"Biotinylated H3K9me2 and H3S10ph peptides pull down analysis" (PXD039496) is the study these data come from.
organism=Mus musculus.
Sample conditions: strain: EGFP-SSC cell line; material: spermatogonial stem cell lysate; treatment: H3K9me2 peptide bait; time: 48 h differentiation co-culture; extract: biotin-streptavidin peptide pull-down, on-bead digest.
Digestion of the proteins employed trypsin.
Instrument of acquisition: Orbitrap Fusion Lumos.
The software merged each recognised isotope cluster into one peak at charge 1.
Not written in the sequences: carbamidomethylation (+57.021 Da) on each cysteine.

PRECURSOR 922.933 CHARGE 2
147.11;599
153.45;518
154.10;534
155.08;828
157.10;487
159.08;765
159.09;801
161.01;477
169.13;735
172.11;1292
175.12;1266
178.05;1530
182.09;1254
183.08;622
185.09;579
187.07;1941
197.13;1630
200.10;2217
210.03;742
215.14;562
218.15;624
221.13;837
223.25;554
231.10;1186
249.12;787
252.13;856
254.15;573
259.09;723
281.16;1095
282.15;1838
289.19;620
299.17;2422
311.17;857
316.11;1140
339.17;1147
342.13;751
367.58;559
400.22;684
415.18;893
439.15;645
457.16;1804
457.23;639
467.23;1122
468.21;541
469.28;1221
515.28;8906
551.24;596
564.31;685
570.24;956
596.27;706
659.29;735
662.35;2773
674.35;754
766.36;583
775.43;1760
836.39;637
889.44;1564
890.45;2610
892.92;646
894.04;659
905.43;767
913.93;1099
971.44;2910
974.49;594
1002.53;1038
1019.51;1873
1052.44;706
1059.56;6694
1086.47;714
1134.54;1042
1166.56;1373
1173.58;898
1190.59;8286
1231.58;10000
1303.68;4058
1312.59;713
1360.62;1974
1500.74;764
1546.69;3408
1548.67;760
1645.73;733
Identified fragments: y(1) +K 147.11 | y(2) +A 218.15 | y(3) +A 289.19 | y(5) +PT(fo) 515.28 | y(6) +F 662.35 | y(7) +L 775.43 | y(8) +D 890.45 | y(9) +E 1019.51 | y(10) +D 1134.54 | y(11) +P 1231.58 | y(12) +E 1360.62 | y(14) +GE 1546.69 | y(15) +V 1645.73 | b(2) +QA 200.10 | b(3) +V 299.17 | y(4)-18 400.22 | b(2)-18 182.09 | b(2)-17 183.08 | b(3)-18 281.16 | b(3)-17 282.15 | b(4)-17 339.17 | b(5)-18 467.23 | b(5)-17 468.21 | b(6)-18 596.27 | a(2) 172.11 | parent-18(2+) 913.93 | int. VG 157.10 | int. GE-28 159.08 | int. GE 187.07 | int. EE-28 231.10 | int. EE 259.09 | int. GEE 316.11 | int. EPD 342.13 | int. VGEE 415.18 | int. PDED 457.16 | int. PDEDL 570.24
Interpretation: QAVGEEPDEDLFPT(fo)AAK
How sure: probable, 90%
PTMs: formylation on T14
Monoisotopic mass: 1843.8476 Da
Share of listed intensity explained: 54%
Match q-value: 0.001
Neutral mass: 1843.851 Da